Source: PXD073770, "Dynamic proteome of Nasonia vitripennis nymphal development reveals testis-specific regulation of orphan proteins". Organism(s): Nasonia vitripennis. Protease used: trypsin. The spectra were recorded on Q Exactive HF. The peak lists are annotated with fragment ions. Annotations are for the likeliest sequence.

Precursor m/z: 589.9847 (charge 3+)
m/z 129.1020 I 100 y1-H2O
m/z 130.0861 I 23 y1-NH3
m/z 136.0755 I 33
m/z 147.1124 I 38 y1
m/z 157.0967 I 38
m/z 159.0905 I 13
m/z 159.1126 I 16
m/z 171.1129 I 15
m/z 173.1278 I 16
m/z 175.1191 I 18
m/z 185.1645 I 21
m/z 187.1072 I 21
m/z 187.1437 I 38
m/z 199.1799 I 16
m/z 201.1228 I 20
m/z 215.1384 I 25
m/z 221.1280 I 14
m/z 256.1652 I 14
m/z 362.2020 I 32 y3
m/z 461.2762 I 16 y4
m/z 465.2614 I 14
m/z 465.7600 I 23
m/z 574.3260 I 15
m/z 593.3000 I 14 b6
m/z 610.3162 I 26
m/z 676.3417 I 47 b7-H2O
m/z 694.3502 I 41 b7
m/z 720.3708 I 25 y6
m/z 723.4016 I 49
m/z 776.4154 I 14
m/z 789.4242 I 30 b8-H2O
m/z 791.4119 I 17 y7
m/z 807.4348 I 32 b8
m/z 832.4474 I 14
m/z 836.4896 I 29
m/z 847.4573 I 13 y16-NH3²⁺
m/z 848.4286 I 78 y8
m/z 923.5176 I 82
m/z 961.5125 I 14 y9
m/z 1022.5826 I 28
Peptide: GGHIDLTILGAMQVSQK - 99%
Error: -1.5 ppm
Share of listed intensity explained: 46%
Bonds covered: 9 of 16
Residues whose order the peaks leave open: G1-L6, M12-Q13, S15-Q16